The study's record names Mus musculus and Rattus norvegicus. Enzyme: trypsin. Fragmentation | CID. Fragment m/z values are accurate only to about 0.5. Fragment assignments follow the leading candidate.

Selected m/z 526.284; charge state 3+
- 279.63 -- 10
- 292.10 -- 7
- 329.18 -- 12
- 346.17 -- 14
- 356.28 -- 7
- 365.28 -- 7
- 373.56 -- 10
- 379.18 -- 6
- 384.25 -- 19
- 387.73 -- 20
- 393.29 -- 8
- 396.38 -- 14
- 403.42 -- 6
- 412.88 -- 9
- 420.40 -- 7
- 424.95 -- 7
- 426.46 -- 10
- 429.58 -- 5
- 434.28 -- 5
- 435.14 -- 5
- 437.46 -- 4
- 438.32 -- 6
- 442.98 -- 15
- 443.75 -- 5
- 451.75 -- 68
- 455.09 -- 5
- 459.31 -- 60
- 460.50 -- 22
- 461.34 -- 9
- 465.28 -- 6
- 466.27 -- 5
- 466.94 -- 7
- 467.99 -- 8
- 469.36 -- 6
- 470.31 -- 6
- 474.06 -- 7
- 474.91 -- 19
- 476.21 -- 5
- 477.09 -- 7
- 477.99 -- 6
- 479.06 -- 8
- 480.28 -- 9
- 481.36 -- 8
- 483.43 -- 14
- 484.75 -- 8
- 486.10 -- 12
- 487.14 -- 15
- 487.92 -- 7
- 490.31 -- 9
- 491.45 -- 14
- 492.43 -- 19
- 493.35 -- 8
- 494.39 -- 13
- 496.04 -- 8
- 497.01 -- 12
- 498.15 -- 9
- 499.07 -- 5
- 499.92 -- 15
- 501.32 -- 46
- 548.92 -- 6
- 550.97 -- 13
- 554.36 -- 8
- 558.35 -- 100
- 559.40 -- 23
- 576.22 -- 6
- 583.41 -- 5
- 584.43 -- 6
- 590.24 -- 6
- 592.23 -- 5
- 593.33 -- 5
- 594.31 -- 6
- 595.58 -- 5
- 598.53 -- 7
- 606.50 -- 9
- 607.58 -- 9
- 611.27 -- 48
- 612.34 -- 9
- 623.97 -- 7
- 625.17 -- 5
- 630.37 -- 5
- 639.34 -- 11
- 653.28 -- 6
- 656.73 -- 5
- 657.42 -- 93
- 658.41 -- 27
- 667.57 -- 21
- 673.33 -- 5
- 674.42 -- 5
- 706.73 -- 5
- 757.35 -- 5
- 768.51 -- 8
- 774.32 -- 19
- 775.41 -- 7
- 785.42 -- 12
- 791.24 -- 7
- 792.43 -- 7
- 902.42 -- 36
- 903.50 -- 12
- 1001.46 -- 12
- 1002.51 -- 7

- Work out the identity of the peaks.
  346.17 → y3 +QAK
459.31 → y4 +I
558.35 → y5 +V
279.63 → y5(2+)
657.42 → y6 +V
785.42 → y7 +Q
393.29 → y7(2+)
474.91 → y8(2+) +Y
667.57 → y11(2+) +KEQ
501.32 → b4
611.27 → b5-18
774.32 → b6-18
387.73 → b6-18(2+)
902.42 → b7-18
451.75 → b7-18(2+)
1001.46 → b8-18
550.97 → b9-18(2+)
329.18 → y6(2+) or y3-17
460.50 → y4 13C
559.40 → y5 13C
612.34 → b5-18 13C
658.41 → y6 13C
775.41 → b6-18 13C
903.50 → b7-18 13C
1002.51 → b8-18 13C

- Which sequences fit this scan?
  1. ENKEQYQVVIQAK (almost certain)